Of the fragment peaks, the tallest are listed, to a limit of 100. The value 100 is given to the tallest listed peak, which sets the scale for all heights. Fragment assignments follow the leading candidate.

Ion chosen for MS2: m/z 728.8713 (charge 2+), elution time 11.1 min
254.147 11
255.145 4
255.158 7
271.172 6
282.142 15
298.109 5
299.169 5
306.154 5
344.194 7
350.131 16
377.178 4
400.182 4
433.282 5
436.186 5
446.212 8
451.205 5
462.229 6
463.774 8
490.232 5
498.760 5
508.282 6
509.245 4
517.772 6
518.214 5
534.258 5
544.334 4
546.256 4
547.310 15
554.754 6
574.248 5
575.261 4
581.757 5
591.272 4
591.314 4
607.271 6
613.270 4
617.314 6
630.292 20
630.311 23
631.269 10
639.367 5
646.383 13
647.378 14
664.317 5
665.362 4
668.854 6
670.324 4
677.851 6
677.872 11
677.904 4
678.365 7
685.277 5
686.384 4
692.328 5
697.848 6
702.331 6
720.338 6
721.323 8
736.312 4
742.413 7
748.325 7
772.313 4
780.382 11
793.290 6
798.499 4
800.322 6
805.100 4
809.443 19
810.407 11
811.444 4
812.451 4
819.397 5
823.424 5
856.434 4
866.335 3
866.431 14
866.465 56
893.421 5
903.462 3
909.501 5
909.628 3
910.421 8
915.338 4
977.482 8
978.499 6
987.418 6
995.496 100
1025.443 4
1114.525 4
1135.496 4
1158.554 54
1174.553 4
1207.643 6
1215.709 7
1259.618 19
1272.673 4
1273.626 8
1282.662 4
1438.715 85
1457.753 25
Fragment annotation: y5+ at 547.310, y6+ at 646.383, y7+ at 809.443, y8+ at 866.465, y9+ at 995.496, y10+ at 1158.554, b2+ at 299.169, b3+ at 462.229, b4+ at 591.272, b7+ at 910.421, b8+ at 1025.443, y9-H2O+ at 977.482, b2-NH3+ at 282.142, b4-NH3+ at 574.248, b5-H2O+ at 630.292, b5-NH3+ at 631.269, a2+ at 271.172, precursor-NH3++ at 720.338, int. YEG at 350.131
Ranked matches: {"[Carbamidomethyl]-QLYEGYVDTALK": "likely, 65%"}

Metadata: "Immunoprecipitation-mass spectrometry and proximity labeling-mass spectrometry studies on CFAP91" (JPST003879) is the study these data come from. In terms of species, the sample is from Mus musculus. Conditions of this sample: method: nanoLC-MS/MS, timsTOF Pro. Enzyme used for proteolysis: trypsin.